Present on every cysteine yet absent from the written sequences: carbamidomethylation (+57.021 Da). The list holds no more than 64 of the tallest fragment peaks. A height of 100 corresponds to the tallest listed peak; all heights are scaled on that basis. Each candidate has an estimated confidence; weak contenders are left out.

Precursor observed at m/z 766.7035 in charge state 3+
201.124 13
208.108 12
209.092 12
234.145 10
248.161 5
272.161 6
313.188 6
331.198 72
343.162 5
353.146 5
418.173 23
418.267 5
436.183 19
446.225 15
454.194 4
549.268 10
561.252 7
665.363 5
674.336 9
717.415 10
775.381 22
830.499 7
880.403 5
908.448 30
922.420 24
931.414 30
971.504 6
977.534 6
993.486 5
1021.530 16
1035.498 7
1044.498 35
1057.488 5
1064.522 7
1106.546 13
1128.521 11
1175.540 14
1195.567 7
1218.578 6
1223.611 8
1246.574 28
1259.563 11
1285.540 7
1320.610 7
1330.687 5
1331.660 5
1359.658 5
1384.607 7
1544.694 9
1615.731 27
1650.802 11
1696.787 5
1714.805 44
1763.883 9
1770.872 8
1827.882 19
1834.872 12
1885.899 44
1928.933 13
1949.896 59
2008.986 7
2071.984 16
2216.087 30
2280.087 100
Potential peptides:
1. QPGSTIVAGDIMAIM(ox)TLDDPSK, carrying a sodium ion in place of a proton (+21.982 Da) at an undetermined site | highly likely
Protein match: Acetyl-CoA carboxylase (ACC1, Q00955)
Fragment ions:
201.124 13 n/a
208.108 12 b2-H2O
209.092 12 b2-NH3
234.145 10 y2
248.161 5 n/a
272.161 6 n/a
313.188 6 y3-H2O
331.198 72 y3
343.162 5 int(PGST)
353.146 5 b4-NH3
418.173 23 n/a
418.267 5 n/a
436.183 19 n/a
446.225 15 y4
454.194 4 b5-NH3
549.268 10 n/a
561.252 7 y5
665.363 5 b7-H2O
674.336 9 y6
717.415 10 n/a
775.381 22 y7
830.499 7 n/a
880.403 5 n/a
908.448 30 n/a
922.420 24 y8
931.414 30 b10-NH3
971.504 6 y9-CH4SO
977.534 6 n/a
993.486 5 n/a
1021.530 16 n/a
1035.498 7 y9
1044.498 35 b11-NH3
1057.488 5 n/a
1064.522 7 n/a
1106.546 13 y10
1128.521 11 n/a
1175.540 14 b12-NH3
1195.567 7 n/a
1218.578 6 n/a
1223.611 8 n/a
1246.574 28 b13-NH3
1259.563 11 n/a
1285.540 7 n/a
1320.610 7 n/a
1330.687 5 n/a
1331.660 5 n/a
1359.658 5 b14-NH3
1384.607 7 n/a
1544.694 9 y14
1615.731 27 y15
1650.802 11 y16-CH4SO
1696.787 5 y16-H2O
1714.805 44 y16
1763.883 9 y17-CH4SO
1770.872 8 n/a
1827.882 19 y17
1834.872 12 b18-H2O
1885.899 44 n/a
1928.933 13 y18
1949.896 59 b19-H2O
2008.986 7 y20-CH4SO
2071.984 16 n/a
2216.087 30 n/a
2280.087 100 n/a

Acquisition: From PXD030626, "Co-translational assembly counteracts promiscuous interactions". Source species: Saccharomyces cerevisiae. Strep-Tactin affinity pull-down eluates reduced (TCEP), alkylated (IAA), S-trap tryptic digestion, OASIS desalting; nano-LC C18 (50 cm) 90 min gradient, data-dependent HCD on Orbitrap Fusion Lumos. Sample details: material: affinity pull-down eluate. Protein digestion was performed with trypsin. Analysis was carried out on Orbitrap Fusion Lumos. Where isotope peaks gave a fragment's charge, it was converted to its singly charged m/z.